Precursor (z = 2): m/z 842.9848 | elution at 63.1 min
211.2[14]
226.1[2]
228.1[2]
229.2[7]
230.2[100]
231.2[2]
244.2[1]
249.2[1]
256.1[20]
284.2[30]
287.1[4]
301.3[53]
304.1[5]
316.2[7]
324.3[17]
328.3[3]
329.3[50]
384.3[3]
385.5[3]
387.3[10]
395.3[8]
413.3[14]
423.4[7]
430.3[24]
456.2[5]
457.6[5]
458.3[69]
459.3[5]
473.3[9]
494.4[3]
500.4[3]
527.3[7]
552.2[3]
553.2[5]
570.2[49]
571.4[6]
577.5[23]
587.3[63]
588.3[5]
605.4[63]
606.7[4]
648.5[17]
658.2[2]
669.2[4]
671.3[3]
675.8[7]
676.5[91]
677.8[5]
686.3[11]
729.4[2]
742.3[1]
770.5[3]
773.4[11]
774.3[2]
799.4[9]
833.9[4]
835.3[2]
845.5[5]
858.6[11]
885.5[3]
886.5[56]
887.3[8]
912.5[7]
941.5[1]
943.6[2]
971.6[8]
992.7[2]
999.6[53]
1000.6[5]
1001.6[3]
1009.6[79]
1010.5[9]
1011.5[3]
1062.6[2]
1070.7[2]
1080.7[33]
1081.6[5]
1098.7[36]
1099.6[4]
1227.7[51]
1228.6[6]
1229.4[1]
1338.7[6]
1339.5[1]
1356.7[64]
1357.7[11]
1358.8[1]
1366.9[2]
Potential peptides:
1. (+229.16)-VEFAPLLVPWER (almost certain, 99%)
Mods: a TMT 6/10/11-plex tag on the N-terminus; Precursor error: -0.0 ppm; Matched intensity: 70%; Backbone bonds with an ion: 9 of 11; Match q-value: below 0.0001; Species: Mus musculus; Precursor neutral mass: 1683.955 Da; Residues the ladder does not order: P9-W10, E11-R12
Fragment assignments: 676.5 (b4) | 1009.6 (y8) | 458.3 (b2) | 1356.7 (y11) | 605.4 (b3) | 587.3 (y4) | 886.5 (b6) | 301.3 (a1) | 999.6 (b7) | 1227.7 (y10) | 329.3 (b1) | 1098.7 (b8) | 1080.7 (y9) | 430.3 (a2) | 577.5 (a3) | 648.5 (a4) | 1357.7 (y11 M+1) | 686.3 (y5) | 773.4 (b5) | 858.6 (a6) | 799.4 (y6) | 1010.5 (y8 M+1) | 473.3 (y3-17) | 971.6 (a7) | 912.5 (y7) | 1338.7 (y11-18) | 1228.6 (y10 M+1) | 1081.6 (y9 M+1) | 304.1 (y2) | 459.3 (b2 M+1) | 1000.6 (b7 M+1) | 287.1 (y2-17) | 1099.6 (b8 M+1) | 992.7 (y8-17) | 1070.7 (a8) | 774.3 (b5 M+1) | 1062.6 (y9-18) | 1339.5 (y11-18 M+1)

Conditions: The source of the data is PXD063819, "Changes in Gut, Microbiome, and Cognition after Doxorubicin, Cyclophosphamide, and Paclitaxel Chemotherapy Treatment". Species sampled: Mus musculus. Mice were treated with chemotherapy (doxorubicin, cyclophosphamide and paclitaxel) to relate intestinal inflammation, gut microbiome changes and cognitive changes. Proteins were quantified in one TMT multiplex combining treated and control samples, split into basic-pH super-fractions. For digestion, trypsin was used. Instrument of acquisition: Orbitrap Eclipse. MS2 resolution: low (0.5 m/z tolerance).